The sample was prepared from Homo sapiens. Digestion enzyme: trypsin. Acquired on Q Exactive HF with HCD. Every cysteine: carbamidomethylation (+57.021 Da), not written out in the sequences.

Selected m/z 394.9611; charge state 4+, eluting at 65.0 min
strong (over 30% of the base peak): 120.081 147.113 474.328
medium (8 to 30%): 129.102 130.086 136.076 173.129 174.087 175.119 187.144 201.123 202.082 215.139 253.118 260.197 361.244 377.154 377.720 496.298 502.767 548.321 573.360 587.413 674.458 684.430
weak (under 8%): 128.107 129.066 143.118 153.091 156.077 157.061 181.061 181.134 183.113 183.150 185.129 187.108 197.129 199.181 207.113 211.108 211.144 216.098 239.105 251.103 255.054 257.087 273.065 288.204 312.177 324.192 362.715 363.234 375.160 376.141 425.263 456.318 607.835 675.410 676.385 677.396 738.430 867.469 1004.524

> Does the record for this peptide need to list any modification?
No.

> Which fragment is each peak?
y(1) +R (175.119), y(2) +H (312.177), y(3) +L (425.263), y(4) +A (496.298), y(6) +EI (738.430), y(7) +E (867.469), y(8) +H (1004.524), y(8)^2 (502.767), y(10)^2 +PL (607.835), a(2) (207.113), imm F (120.081)

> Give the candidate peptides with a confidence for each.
{"FSQPLHEEIALHR": "99%"}

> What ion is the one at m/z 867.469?
m/z 867.469 is labelled y(7), which refers to the last 7 residues (EEIALHR), charge 1+.

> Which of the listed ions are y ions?
y1, y2, y3, y4, y6, y7, y8 and y10.